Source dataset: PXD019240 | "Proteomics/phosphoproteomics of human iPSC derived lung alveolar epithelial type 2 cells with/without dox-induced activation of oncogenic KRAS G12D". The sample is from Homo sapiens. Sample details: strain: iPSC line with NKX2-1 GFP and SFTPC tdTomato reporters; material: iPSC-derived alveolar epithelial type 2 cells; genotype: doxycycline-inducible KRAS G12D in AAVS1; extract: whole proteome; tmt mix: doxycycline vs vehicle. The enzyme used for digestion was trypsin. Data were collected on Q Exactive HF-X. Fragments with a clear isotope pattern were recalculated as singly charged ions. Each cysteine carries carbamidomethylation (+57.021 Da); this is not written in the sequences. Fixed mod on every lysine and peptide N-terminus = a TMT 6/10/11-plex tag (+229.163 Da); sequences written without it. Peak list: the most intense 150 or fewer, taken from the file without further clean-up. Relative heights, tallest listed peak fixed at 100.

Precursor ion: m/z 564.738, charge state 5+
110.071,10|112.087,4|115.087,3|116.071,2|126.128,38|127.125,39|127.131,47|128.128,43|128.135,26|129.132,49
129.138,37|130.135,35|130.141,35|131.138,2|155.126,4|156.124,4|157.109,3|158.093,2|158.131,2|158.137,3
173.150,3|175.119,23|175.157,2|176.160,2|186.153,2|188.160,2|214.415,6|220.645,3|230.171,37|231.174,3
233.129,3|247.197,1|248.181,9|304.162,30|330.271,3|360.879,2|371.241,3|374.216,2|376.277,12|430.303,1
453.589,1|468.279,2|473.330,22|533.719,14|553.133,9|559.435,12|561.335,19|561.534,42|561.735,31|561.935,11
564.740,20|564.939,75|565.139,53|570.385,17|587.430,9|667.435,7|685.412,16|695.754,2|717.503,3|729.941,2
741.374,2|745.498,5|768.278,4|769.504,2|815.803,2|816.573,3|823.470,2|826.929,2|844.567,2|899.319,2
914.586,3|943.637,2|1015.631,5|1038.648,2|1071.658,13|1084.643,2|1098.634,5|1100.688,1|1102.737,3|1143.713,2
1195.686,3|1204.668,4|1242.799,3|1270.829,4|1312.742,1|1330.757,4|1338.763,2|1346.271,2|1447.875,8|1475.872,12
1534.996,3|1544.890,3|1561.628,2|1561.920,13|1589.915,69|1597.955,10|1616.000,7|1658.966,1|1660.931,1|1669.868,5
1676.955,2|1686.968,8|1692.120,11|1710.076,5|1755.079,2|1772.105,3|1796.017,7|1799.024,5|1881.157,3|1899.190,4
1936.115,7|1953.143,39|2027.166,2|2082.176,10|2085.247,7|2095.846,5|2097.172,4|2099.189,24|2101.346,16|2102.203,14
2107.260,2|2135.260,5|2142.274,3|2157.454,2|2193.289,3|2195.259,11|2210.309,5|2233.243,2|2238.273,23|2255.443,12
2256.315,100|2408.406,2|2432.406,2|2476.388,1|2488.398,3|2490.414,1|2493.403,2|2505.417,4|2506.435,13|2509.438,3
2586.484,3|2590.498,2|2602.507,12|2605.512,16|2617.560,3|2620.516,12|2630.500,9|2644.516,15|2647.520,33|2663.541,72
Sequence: KGTVVAEKDRPHEGTRPVR
Certainty: 90%
Other contenders: nothing close
Modifications: only the fixed ones; Formula: C114[13C]12H214N35[15N]3O34; Intensity explained: 38%; Backbone bonds with an ion: 10 of 18; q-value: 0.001; From protein: Coronin-1A (CORO1A, P31146); Residues: 207-225; Precursor neutral mass: 2818.654 Da; Order not shown by the fragments: G2-T3, A6-E7, K8-D9, P11-E13, G14-R16, P17-V18
Labelled peaks: 110.071 = Imm-H | 112.087 = Imm-R-NH3 | 126.128 = reporter ion | 127.125 = reporter ion | 127.131 = reporter ion | 128.128 = reporter ion | 128.135 = reporter ion | 129.132 = reporter ion | 129.138 = reporter ion | 130.135 = reporter ion | 130.141 = reporter ion | 131.138 = reporter ion | 157.109 = y1-H2O+ | 158.093 = y1-NH3+ | 175.119 = y1+ | 230.171 = cleaved tag | 231.174 = cleaved tag M+1 | 371.241 = y3+ | 559.435 = a1+ | 561.335 = precursor-NH3^5 | 561.534 = precursor-NH3^5 M+1 | 561.735 = precursor-NH3^5 M+2 | 561.935 = precursor-NH3^5 M+3 | 564.740 = precursor^5 | 587.430 = b1+ | 685.412 = y6+ | 717.503 = a3+ | 745.498 = b3+ | 816.573 = a4+ | 844.567 = b4+ | 943.637 = b5+ | 1143.713 = b7+ | 1204.668 = y10+ | 1616.000 = b9+ | 1676.955 = y12+ | 1755.079 = b10-NH3+ | 1772.105 = b10+ | 2107.260 = a13+ | 2135.260 = b13+ | 2233.243 = y18+ | 2432.406 = b16-NH3+